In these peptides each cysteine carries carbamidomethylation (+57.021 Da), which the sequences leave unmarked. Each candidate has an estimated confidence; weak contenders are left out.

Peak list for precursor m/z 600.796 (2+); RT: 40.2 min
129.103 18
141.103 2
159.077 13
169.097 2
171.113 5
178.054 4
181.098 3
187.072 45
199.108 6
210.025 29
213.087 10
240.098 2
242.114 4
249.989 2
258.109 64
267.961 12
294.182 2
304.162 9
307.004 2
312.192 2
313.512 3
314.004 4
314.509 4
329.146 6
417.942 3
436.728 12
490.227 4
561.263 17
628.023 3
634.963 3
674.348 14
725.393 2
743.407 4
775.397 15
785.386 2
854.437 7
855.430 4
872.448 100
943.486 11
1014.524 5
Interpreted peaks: internal-AP-CO 141.10; a_2 159.08; internal-AP 169.10; internal-PT-CO 171.11; internal-PT-H2O 181.10; b_2 187.07; internal-PT 199.11; b_3-H2O 240.10; b_3 258.11; internal-PTL-H2O 294.18; y_2 304.16; internal-PTL 312.19; b_4 329.15; y_8²⁺ 436.73; y_4 490.23; y_5 561.26; y_6 674.35; y_7 775.40; y_8-H2O 854.44; y_8-NH3 855.43; y_8 872.45; y_9 943.49; y_10 1014.52
Interpretation: DAAAPTLAADRE (99%)
Modified residues: none
Calculated mass: 1199.5782 Da
Cleavages seen: 8 of 11
From protein: Pre-mRNA-processing-splicing factor 8 (LOC113502029, A0A7E5WFK0)
Taxon: Trichoplusia ni
Observed mass: 1199.577 Da
Residues whose order the peaks leave open: D1-A2, A9-D10, R11-E12

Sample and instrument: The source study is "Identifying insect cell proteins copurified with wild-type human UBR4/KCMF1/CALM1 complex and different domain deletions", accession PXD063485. The sample was prepared from Trichoplusia ni. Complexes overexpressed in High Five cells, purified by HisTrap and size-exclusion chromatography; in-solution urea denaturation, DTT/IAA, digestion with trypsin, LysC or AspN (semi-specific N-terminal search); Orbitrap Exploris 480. Conditions of this sample: strain: High Five cells; material: purified recombinant human UBR4/KCMF1/CALM1 complex with copurified insect proteins; extract: HisTrap affinity and size-exclusion purification. Digestion of the proteins employed Asp-N. MS/MS on Orbitrap Exploris 480, fragmentation by HCD.